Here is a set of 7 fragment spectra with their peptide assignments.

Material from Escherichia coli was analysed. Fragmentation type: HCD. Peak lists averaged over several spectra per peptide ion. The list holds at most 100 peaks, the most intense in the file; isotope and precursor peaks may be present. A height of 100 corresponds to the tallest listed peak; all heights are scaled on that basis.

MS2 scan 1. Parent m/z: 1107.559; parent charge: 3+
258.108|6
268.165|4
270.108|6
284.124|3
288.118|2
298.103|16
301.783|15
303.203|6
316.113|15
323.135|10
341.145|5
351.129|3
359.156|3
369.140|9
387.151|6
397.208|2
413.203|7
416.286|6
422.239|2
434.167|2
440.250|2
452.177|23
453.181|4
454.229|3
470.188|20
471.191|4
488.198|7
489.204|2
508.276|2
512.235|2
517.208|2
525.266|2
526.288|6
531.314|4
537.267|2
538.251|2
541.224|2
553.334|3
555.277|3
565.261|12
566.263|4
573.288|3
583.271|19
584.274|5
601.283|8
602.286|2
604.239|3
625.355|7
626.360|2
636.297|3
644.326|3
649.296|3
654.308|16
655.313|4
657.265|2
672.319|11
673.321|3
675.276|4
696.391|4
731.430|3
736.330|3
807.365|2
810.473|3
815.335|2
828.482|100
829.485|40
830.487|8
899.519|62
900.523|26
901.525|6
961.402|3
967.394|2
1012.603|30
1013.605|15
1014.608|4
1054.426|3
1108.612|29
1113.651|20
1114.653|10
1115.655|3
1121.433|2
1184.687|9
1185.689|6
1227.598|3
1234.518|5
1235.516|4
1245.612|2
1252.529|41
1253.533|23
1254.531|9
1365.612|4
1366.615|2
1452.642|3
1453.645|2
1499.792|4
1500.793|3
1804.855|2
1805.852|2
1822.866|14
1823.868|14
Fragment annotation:
ion	m/z
y3 +VGK	303.20
y4 +L	416.29
y5 +D	531.31
y7 +SL	731.43
y8 +P	828.48
y9 +A	899.52
y10 +L	1012.60
y11 +T	1113.65
y12 +A	1184.69
y15 +EGE	1499.79
y8-H2O	810.47
b16-NH3	1804.86
GEA internal	258.11
PGE internal	284.12
EGE-H2O internal	298.10
EGE internal	316.11
GEAT internal	359.16
EGEA internal	387.15
PSLD internal	413.20
PSLDL internal	526.29
PSLDLV internal	625.36
PSLDLV internal iso1	626.36
y8 iso1	829.49
y8 iso2	830.49
y9 iso1	900.52
y9 iso2	901.53
y10 iso1	1013.61
y10 iso2	1014.61
y11 iso1	1114.65
y11 iso2	1115.66
y12 iso1	1185.69
y15 iso1	1500.79
b16-NH3 iso1	1805.85
Plausible peptides:
1. Q[-17.0265]YVASHPGEVC[+57.0215]PAKWKEGEATLAPSLDLVGK (0.90)
Explained intensity: 51%
Cleavages seen: 10 of 30
Order not shown by the fragments: Q1-K16, E17-E19, S25-L26, V29-K31

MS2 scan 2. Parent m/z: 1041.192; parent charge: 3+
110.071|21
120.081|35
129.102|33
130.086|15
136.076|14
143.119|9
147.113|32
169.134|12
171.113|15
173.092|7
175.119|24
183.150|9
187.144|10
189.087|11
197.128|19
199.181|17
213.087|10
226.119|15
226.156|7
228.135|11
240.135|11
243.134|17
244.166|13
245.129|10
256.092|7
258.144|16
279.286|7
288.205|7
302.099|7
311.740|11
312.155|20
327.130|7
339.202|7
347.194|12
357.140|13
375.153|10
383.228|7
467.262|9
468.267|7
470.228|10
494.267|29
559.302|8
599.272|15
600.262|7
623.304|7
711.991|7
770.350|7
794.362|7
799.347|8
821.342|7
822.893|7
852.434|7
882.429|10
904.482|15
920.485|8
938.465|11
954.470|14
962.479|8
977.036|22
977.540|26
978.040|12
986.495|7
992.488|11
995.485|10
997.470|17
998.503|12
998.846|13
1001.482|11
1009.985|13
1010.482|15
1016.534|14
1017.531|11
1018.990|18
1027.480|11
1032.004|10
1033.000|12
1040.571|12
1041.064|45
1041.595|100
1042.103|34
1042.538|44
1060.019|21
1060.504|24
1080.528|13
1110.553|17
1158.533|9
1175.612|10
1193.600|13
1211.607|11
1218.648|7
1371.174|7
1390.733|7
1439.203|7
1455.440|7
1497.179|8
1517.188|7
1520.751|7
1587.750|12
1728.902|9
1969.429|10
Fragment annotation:
ion	m/z
y1 +K	147.11
y4 +SM[+15.9949]I	494.27
y5 +E	623.30
y5²⁺	312.16
y10	1080.53
y11 +L	1193.60
b2 +PQ	226.12
b3 +I	339.20
b4 +Q	467.26
b8	882.43
b9 +D	997.47
b10 +I	1110.55
b11 +T	1211.61
y1-H2O	129.10
y1-NH3	130.09
y5-CH4SO	559.30
y10-CH4SO	1016.53
y11-H2O	1175.61
LGS-H2O internal	240.14
LGS internal	258.14
GED internal	302.10
F immonium	120.08
y10-CH4SO iso1	1017.53
Plausible peptides:
1. PQIQQTGEDITQDTLFLLGSEALESM[+15.9949]IK (0.90)
Explained intensity: 26%
Cleavages seen: 12 of 27
Order not shown by the fragments: P1-Q2, Q5-E8, Q12-L17, G19-L23, S25-I27

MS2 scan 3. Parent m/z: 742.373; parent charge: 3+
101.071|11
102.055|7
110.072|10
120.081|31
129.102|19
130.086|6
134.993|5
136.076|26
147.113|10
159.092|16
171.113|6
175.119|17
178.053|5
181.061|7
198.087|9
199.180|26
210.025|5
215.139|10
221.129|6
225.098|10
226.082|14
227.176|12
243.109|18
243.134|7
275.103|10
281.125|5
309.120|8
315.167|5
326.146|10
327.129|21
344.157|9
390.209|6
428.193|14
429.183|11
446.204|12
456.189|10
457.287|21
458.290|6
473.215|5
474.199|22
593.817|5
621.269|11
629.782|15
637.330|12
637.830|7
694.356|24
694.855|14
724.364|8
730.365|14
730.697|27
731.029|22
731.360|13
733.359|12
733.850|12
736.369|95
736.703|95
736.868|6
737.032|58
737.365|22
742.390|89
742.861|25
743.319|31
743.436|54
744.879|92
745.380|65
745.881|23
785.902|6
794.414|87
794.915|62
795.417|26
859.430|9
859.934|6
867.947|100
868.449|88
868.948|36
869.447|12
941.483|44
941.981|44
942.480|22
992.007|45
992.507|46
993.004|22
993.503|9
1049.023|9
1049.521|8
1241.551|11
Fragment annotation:
ion	m/z
y1 +R	175.12
y3 +TN	390.21
y10²⁺	593.82
y11²⁺ +S	637.33
y12²⁺ +N	694.36
y13²⁺ +T	744.88
y14²⁺ +V	794.41
y15²⁺ +F	867.95
y16²⁺ +F	941.48
y17²⁺ +T	992.01
y18²⁺ +N	1049.02
b2 +QN	243.11
b3 +T	344.16
y14-NH3²⁺	785.90
y15-NH3²⁺	859.43
b2-H2O	225.10
b2-NH3	226.08
b3-H2O	326.15
b3-NH3	327.13
b4-H2O	473.22
b4-NH3	474.20
b5-NH3	621.27
a1	101.07
parent-H2O³⁺	736.37
LE-CO internal	215.14
LE internal	243.13
VTN internal	315.17
E immonium	102.06
F immonium	120.08
y11²⁺ iso1	637.83
y12²⁺ iso1	694.86
parent-H2O³⁺ iso1	736.70
parent-H2O³⁺ iso2	737.03
parent-H2O³⁺ iso3	737.37
y13²⁺ iso1	745.38
y13²⁺ iso2	745.88
y14²⁺ iso1	794.92
y14²⁺ iso2	795.42
y15-NH3²⁺ iso1	859.93
y15²⁺ iso1	868.45
y15²⁺ iso2	868.95
y15²⁺ iso3	869.45
y16²⁺ iso1	941.98
y16²⁺ iso2	942.48
y17²⁺ iso1	992.51
y17²⁺ iso2	993.00
y17²⁺ iso3	993.50
y18²⁺ iso1	1049.52
Plausible peptides:
1. QNTFFVTNSGVQNRLETNR (0.99)
Explained intensity: 70%
Cleavages seen: 11 of 18
Order not shown by the fragments: G10-E16, T17-N18

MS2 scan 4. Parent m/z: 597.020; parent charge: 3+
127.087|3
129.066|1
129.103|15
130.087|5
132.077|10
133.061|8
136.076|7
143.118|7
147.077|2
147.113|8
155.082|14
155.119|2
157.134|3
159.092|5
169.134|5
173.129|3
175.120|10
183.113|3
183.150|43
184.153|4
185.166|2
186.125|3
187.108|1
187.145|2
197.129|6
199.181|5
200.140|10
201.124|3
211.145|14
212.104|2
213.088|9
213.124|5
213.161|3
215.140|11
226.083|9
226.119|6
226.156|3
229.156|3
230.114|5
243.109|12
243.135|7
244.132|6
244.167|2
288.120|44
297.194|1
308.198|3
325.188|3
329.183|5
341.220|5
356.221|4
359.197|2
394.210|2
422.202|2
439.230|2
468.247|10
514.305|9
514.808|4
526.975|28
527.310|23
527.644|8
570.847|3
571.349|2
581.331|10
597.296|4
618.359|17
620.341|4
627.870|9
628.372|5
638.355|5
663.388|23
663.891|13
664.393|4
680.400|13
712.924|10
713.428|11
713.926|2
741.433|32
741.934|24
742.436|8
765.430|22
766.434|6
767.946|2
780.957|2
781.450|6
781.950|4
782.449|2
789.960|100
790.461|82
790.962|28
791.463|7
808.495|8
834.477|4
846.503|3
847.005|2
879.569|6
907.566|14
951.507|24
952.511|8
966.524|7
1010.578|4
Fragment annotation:
ion	m/z
y1 +R	175.12
y7	713.43
y10²⁺ +GTR	514.31
y11²⁺ +I	570.85
y12²⁺ +N	627.87
y13²⁺ +A	663.39
y14²⁺ +V	712.92
y15²⁺ +G	741.43
y16²⁺ +P	789.96
y16³⁺	526.98
y17²⁺ +L	846.50
b2 +PL	211.15
b3 +P	308.20
y10-NH3	1010.58
y16-H2O²⁺	780.96
y16-NH3²⁺	781.45
a2	183.15
PGVA internal	325.19
TVAG internal	329.18
VAGI internal	341.22
PGVAN internal	439.23
a2 iso1	184.15
y10²⁺ iso1	514.81
y16³⁺ iso1	527.31
y16³⁺ iso2	527.64
y11²⁺ iso1	571.35
y12²⁺ iso1	628.37
y13²⁺ iso1	663.89
y13²⁺ iso2	664.39
y15²⁺ iso1	741.93
y15²⁺ iso2	742.44
y16-NH3²⁺ iso1	781.95
y16-NH3²⁺ iso2	782.45
y16²⁺ iso1	790.46
y16²⁺ iso2	790.96
y16²⁺ iso3	791.46
y17²⁺ iso1	847.01
Plausible peptides:
1. PLPGVANIGTRPTVAGIR (0.99)
Explained intensity: 55%
Cleavages seen: 10 of 17
Order not shown by the fragments: G9-R11, P12-I17

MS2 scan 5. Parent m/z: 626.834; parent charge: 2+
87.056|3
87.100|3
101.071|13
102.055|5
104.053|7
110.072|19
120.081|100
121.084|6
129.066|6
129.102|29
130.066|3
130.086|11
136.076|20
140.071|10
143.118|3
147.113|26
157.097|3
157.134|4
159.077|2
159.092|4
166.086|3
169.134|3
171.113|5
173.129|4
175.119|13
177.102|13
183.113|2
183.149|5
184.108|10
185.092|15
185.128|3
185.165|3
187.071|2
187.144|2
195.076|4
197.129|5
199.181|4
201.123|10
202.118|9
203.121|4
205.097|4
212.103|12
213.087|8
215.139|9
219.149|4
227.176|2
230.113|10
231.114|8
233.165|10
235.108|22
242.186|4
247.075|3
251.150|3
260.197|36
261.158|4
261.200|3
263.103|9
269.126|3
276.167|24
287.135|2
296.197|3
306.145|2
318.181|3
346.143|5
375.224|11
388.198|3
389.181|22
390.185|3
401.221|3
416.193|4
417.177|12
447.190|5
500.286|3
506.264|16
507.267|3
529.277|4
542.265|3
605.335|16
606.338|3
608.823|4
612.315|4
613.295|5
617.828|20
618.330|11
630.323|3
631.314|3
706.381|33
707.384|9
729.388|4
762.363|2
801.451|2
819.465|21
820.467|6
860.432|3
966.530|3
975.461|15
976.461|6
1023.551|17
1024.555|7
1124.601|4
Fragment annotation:
ion	m/z
y1 +K	147.11
y2 +L	260.20
y3 +D	375.22
y4 +M	506.26
y5 +V	605.34
y6 +T	706.38
y7 +L	819.47
y8 +F	966.53
y9 +G	1023.55
y10 +T	1124.60
b2 +QT	230.11
b3 +G	287.14
y1-H2O	129.10
y1-NH3	130.09
y2-H2O	242.19
y7-H2O	801.45
b2-H2O	212.10
b2-NH3	213.09
b3-H2O	269.13
b4-H2O	416.19
b4-NH3	417.18
b5-H2O	529.28
b6-H2O	630.32
b6-NH3	631.31
b7-H2O	729.39
b8-H2O	860.43
b9-H2O	975.46
a1	101.07
a2	202.12
parent-H2O²⁺	617.83
TG internal	159.08
TV-CO internal	173.13
GF-CO internal	177.10
TV-H2O internal	183.11
LT-CO internal	187.14
LT-H2O internal	197.13
TV internal	201.12
VM-CO internal	203.12
GF internal	205.10
LT internal	215.14
VM internal	231.11
FL-CO internal	233.17
MD internal	247.08
FL internal	261.16
TGF internal	306.15
GFL internal	318.18
VMD internal	346.14
TVMD internal	447.19
M immonium	104.05
F immonium	120.08
F immonium iso1	121.08
y2 iso1	261.20
y4 iso1	507.27
y5 iso1	606.34
parent-H2O²⁺ iso1	618.33
y6 iso1	707.38
y7 iso1	820.47
b9-H2O iso1	976.46
y9 iso1	1024.56
Plausible peptides:
1. QTGFLTVMDLK (0.99)
Explained intensity: 69%
Cleavages seen: 10 of 10
Order not shown by the fragments: none

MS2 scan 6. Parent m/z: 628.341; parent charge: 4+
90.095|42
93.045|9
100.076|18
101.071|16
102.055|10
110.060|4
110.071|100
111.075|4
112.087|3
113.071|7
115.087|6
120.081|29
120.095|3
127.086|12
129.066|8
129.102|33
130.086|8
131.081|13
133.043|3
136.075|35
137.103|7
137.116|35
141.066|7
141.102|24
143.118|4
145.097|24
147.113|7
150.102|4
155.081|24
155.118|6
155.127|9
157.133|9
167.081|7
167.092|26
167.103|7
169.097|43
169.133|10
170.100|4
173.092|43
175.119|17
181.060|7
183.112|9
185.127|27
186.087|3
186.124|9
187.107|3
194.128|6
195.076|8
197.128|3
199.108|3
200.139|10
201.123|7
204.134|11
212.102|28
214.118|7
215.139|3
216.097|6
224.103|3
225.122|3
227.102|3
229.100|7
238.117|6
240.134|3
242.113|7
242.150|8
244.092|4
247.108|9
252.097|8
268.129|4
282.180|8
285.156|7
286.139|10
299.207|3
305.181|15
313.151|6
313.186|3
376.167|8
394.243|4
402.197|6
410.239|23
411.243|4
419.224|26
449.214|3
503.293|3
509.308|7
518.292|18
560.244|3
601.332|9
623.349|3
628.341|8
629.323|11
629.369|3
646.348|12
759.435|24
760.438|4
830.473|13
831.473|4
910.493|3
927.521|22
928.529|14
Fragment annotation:
ion	m/z
y1 +K	147.11
y2 +G	204.13
y3 +T	305.18
y4 +N	419.22
y5 +V	518.29
y6 +Q	646.35
y7 +I	759.44
y8 +A	830.47
y9 +P	927.52
y1-H2O	129.10
y1-NH3	130.09
y2-H2O	186.12
y2-NH3	187.11
y4-NH3	402.20
y9-NH3	910.49
a1	101.07
parent⁴⁺	628.34
R-NH3 immonium	112.09
y7 iso1	760.44
y8 iso1	831.47
y9 iso1	928.53
Plausible peptides:
1. QQTVNDAARIRATGTPAIQVNTGK (0.90)
Explained intensity: 22%
Cleavages seen: 9 of 23
Order not shown by the fragments: Q1-T15

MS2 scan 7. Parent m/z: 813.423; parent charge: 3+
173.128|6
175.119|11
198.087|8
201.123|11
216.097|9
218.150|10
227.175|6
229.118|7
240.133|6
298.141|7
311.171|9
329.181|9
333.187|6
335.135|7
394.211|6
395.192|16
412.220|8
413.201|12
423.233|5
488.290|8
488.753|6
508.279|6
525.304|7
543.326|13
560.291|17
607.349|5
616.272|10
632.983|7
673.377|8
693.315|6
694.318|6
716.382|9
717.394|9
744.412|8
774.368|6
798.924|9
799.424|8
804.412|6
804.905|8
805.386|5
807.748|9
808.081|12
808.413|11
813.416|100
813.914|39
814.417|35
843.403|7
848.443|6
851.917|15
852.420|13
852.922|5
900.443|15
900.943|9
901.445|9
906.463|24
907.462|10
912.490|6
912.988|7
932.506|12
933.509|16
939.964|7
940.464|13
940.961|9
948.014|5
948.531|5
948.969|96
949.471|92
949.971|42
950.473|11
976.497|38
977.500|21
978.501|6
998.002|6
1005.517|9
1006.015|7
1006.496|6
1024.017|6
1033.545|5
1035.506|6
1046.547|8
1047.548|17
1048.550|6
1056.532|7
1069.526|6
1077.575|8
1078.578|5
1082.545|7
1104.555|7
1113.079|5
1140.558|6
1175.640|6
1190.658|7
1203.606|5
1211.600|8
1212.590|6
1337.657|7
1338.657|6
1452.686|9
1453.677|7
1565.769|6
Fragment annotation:
ion	m/z
y4	488.29
y9	1077.58
y10 +I	1190.66
b6	616.27
b8 +NL	843.40
y8-H2O	912.49
parent-NH3³⁺	807.75
parent³⁺	813.42
parent-NH3³⁺ iso1	808.08
parent-NH3³⁺ iso2	808.41
y9 iso1	1078.58
Plausible peptides:
1. Q[-17.0265]VYGNANLYNKIFEANKPMLK (0.90)
Explained intensity: 15%
Cleavages seen: 5 of 20
Order not shown by the fragments: Q1-A6, N7-L8, Y9-K11, F13-K17, P18-K21